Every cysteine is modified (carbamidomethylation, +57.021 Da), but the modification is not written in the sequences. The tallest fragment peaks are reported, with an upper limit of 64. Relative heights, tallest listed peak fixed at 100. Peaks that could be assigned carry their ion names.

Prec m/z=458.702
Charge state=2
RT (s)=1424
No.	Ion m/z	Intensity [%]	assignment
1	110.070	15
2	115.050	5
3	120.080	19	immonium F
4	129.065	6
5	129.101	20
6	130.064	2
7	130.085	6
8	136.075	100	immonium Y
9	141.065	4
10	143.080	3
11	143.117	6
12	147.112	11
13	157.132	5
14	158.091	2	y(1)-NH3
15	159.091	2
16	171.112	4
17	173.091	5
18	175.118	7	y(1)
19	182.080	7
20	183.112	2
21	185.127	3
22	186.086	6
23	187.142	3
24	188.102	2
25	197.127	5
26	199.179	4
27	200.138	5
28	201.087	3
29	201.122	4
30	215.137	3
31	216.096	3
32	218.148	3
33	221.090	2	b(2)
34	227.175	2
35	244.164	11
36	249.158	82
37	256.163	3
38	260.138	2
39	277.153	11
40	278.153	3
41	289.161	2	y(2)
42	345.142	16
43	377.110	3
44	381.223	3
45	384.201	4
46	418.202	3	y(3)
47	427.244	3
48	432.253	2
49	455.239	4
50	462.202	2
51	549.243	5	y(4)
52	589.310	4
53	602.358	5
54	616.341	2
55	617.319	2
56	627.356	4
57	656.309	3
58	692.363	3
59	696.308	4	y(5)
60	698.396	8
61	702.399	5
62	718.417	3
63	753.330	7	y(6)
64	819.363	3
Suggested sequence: YGFMENR (fairly confident)
Explained intensity: 31%
Cleavages seen: 6 of 6
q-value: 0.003
Measured neutral mass: 915.389 Da
Order not fixed by the main ion series: none

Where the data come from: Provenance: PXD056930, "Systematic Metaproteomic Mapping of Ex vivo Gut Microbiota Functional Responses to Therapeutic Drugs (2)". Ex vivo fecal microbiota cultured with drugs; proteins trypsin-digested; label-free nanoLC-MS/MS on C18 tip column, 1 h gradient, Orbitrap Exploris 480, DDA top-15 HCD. Experimental condition: organism: human gut metagenome; material: feces (ex vivo cultured gut microbiota). Enzymatic digestion was performed using trypsin. Precursors were fragmented using HCD; instrument: Orbitrap Exploris 480.